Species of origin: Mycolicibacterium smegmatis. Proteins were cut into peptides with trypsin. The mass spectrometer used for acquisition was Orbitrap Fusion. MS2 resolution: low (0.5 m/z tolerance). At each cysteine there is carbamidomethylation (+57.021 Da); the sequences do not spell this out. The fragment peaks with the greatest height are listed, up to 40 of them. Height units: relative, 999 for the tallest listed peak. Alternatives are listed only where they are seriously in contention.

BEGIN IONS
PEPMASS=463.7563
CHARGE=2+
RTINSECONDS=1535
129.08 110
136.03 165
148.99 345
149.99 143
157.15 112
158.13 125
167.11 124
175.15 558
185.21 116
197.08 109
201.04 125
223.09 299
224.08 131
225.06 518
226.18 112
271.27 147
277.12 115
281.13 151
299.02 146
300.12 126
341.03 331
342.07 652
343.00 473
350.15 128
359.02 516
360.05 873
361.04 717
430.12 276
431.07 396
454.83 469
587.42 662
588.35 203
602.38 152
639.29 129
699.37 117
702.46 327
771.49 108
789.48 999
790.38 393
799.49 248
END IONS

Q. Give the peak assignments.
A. y1 (175.15), y5 (587.42), y6 (702.46), y7 (789.48), b2 (225.06), b6 (639.29), y1-H2O (157.15), y1-NH3 (158.13), y7-H2O (771.49), a2 (197.08), precursor-H2O++ (454.83), y5 isotope (588.35), y7 isotope (790.38)

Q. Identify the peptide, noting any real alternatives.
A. HSDSLVLR (confidence 99%)